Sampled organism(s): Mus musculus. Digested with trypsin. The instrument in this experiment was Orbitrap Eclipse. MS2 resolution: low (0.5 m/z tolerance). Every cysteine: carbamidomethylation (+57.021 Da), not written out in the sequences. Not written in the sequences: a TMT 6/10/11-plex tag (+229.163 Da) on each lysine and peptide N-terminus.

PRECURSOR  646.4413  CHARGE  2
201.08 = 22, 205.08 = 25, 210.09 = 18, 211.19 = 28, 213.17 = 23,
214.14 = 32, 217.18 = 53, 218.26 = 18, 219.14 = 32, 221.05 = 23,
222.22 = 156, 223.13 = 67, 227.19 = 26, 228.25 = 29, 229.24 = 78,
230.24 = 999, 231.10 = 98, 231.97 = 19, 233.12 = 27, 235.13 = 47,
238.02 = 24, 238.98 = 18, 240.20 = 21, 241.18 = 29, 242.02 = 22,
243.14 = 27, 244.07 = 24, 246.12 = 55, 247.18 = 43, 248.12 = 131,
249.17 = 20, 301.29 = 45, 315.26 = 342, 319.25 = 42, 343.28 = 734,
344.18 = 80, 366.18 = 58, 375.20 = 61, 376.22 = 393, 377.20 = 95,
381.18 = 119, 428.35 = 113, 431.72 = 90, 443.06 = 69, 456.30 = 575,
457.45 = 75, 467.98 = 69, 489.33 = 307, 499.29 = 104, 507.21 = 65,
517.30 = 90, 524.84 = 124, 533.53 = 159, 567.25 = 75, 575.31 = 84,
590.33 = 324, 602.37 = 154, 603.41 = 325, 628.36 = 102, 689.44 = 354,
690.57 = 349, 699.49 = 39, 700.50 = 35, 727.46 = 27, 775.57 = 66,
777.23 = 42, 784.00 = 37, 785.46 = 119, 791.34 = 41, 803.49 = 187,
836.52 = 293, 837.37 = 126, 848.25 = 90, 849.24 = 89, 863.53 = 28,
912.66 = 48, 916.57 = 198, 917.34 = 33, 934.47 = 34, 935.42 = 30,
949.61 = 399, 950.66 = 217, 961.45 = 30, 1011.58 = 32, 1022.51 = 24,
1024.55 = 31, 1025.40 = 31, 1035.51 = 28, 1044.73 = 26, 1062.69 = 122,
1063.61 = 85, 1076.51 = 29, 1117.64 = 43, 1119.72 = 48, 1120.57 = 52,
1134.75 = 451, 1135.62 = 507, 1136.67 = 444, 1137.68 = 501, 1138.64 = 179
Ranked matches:
1) LLFSIIK - 0.90
2) ILFSILK - 0.05
3) IIFSILK - 0.05
The sequence fits with Ile and with Leu.
Mass error: -0.0 ppm | Matched intensity: 40% | Cleavages seen: 6 of 6 | Observed mass: 1290.868 Da
Matched peaks for the first candidate:
| m/z | ion |
|---|---|
| 315.26 | a1 |
| 343.28 | b1 |
| 376.22 | y1 |
| 377.20 | y1 iso1 |
| 428.35 | a2 |
| 456.30 | b2 |
| 457.45 | b2 iso1 |
| 489.33 | y2 |
| 575.31 | a3 |
| 602.37 | y3 |
| 603.41 | b3 |
| 689.44 | y4 |
| 785.46 | b5-H2O |
| 803.49 | b5 |
| 836.52 | y5 |
| 837.37 | y5 iso1 |
| 916.57 | b6 |
| 949.61 | y6 |
| 950.66 | y6 iso1 |